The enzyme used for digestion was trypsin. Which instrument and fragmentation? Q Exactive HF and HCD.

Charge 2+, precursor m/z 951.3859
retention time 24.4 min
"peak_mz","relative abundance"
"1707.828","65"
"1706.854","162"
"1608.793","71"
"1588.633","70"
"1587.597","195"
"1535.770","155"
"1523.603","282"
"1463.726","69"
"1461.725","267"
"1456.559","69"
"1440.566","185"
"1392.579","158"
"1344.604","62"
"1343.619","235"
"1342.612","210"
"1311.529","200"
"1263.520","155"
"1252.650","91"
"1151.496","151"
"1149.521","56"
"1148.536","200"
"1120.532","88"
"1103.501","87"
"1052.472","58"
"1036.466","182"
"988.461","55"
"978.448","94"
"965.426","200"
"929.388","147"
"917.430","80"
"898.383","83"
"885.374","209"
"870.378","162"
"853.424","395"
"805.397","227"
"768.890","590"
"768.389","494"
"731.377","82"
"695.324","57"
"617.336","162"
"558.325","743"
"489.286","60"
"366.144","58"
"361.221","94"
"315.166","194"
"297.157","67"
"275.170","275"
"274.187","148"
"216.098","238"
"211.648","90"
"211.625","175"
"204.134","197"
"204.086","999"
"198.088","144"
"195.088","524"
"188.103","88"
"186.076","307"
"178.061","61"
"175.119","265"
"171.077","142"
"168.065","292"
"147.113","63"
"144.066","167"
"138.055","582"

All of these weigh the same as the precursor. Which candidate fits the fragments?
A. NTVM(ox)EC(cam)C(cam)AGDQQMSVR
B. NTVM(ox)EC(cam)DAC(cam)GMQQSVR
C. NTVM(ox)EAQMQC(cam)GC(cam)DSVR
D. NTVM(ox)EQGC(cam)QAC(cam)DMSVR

Result: B, NTVM(ox)EC(cam)DAC(cam)GMQQSVR. The counts of b and y ions that match are 9 for A, 13 for B, 8 for C and 8 for D.

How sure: 99%
Ions assigned:
1523.603: y13-CH4SO
175.119: y1
216.098: b2
805.397: y7
965.426: y8
1311.529: y11
1587.597: y13
315.166: b3
1440.566: y12
1036.466: y9
617.336: y5
1151.496: y10
274.187: y2
198.088: b2-H2O
361.221: y3
188.103: a2
297.157: b3-H2O